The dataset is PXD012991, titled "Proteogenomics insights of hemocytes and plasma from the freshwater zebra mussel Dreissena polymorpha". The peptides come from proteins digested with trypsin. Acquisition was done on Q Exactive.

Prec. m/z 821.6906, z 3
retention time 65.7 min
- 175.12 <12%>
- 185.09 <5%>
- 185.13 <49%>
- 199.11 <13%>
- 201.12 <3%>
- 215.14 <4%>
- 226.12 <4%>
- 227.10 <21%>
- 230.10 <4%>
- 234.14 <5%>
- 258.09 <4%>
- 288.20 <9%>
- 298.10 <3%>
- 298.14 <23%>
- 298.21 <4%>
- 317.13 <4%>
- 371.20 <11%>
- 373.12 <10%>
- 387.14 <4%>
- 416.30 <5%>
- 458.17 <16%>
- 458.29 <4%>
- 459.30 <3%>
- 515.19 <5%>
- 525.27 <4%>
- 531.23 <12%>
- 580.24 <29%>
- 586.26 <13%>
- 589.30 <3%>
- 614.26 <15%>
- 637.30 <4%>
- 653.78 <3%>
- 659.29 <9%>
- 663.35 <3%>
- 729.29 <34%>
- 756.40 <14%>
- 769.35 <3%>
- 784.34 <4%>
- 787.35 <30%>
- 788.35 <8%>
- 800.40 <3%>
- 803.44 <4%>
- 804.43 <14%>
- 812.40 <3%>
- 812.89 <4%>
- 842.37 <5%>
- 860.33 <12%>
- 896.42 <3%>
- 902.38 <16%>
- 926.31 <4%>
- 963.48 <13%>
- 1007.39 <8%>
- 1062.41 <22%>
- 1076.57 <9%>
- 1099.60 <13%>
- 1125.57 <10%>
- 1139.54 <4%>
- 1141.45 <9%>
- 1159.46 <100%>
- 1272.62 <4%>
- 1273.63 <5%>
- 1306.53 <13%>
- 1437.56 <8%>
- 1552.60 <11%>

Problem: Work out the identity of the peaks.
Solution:
1159.46 → y10
185.13 → b2
787.35 → y7
580.24 → y10^2
298.14 → internal PEA
1062.41 → y9
227.10 → internal PE
902.38 → y8
458.17 → internal PEAC(cam)
614.26 → internal PEAC(cam)GV
1306.53 → y11
199.11 → internal PE-CO
531.23 → y4
371.20 → y3
1552.60 → y13
373.12 → internal PC(cam)D
1141.45 → y10-H2O
659.29 → y5
1437.56 → y12
234.14 → y2
515.19 → internal PEAC(cam)G
298.21 → b3
230.10 → internal PC(cam)-CO
317.13 → internal C(cam)GV
1139.54 → b11-H2O
258.09 → internal PC(cam)
653.78 → y11^2
812.40 → b8
769.35 → y7-H2O

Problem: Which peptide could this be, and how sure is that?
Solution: ALLPEAC(cam)GVDMFPC(cam)DGAQC(cam)HSK, probability 0.99

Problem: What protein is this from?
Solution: C1q domain-containing protein (DPMN_163973, A0A9D4EUZ5), residues 172 to 193 (not unique: other genes encoding it, 1).

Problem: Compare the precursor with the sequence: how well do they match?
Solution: Using the theoretical m/z of 821.6902, one obtains an error of +0.5 ppm.

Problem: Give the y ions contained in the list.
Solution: y2, y3, y4, y5, y7, y8, y9, y10, y11, y12 and y13.

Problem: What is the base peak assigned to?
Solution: That peak, m/z 1159.46, is y10: the last 10 residues (PCDGAQCHSK), charge 1+.